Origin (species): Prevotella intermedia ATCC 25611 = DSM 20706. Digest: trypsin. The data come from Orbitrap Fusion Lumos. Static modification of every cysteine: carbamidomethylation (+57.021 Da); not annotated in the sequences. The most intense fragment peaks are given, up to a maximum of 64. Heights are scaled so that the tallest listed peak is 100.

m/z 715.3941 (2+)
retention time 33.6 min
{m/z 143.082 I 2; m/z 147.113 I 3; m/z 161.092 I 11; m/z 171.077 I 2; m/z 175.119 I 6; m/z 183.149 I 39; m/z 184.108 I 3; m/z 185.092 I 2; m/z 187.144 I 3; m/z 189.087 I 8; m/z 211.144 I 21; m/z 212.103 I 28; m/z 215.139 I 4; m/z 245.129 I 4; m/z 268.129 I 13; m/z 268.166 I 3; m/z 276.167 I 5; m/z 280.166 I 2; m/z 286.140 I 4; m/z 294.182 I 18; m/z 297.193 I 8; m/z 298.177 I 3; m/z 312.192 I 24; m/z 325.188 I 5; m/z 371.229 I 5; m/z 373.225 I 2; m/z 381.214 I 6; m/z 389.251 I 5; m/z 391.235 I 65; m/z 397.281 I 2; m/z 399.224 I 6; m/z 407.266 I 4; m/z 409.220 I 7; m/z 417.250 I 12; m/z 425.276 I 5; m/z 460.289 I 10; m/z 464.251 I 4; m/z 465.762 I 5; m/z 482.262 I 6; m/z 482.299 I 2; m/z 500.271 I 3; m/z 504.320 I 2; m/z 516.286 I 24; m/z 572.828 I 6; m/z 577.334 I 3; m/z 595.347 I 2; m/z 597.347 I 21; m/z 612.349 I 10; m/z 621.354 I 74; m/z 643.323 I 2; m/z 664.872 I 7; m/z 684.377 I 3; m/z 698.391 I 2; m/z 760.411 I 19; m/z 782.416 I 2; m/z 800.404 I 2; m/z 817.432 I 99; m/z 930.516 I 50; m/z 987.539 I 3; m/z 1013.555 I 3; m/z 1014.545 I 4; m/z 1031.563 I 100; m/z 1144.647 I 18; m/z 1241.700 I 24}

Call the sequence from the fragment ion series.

A precursor at m/z 715.3941 with charge 2+ means a neutral mass of 1428.774 Da.

Start at 19.018 (water plus a proton) and follow the y series from the C-terminus:
y1 175.119: +156.101 = R
y2 276.167: +101.048 = T
y3 389.251: +113.084 = L/I
y4 460.289: +71.038 = A
y5 597.347: +137.058 = H
y6 760.411: +163.064 = Y
y7 817.432: +57.021 = G
y8 930.516: +113.084 = L/I
y9 1031.563: +101.047 = T
y10 1144.647: +113.084 = L/I
y11 1241.700: +97.053 = P
The whole peptide (MH+) lies 188.08 above the last y ion, matching a gap that fits G + M, or S + T (order open)

b series (read from the N-terminus; start 1.007, a proton):
b2 189.087: +188.080 = a gap that fits G + M, or S + T (order open)
b3 286.140: +97.053 = P
b4 399.224: +113.084 = L/I
b5 500.271: +101.047 = T

These steps get as far as <188.080>PLTLGYHALTR, leaving the gaps open. Leu and Ile weigh the same, so both are written L.

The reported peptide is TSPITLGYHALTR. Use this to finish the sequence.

Gap 188.080 -> TS (188.080)
Its calculated mass is 1428.773 Da, and the precursor gives 1428.774.

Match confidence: 0.99
Fragment matches:
a2+ 161.092
b2-H2O+ 171.077
y1+ 175.119
int(PI-CO) 183.149
int(SP) 185.092
int(IT-CO) 187.144
b2+ 189.087
int(PI) 211.144
int(IT) 215.139
b3-H2O+ 268.129
y2+ 276.167
int(SPI-H2O) 280.166
b3+ 286.140
int(PIT-H2O) 294.182
int(SPI) 298.177
int(PIT) 312.192
a4+ 371.229
b4-H2O+ 381.214
y3+ 389.251
b4+ 399.224
y7++ 409.220
int(PITL) 425.276
y4+ 460.289
y8++ 465.762
b5-H2O+ 482.262
int(PITLG) 482.299
b5+ 500.271
y9++ 516.286
y10++ 572.828
b6-H2O+ 595.347
y5+ 597.347
y11-H2O++ 612.349
y11++ 621.354
y12++ 664.872
y6+ 760.411
y7-NH3+ 800.404
y7+ 817.432
y8+ 930.516
y9-H2O+ 1013.555
y9-NH3+ 1014.545
y9+ 1031.563
y10+ 1144.647
y11+ 1241.700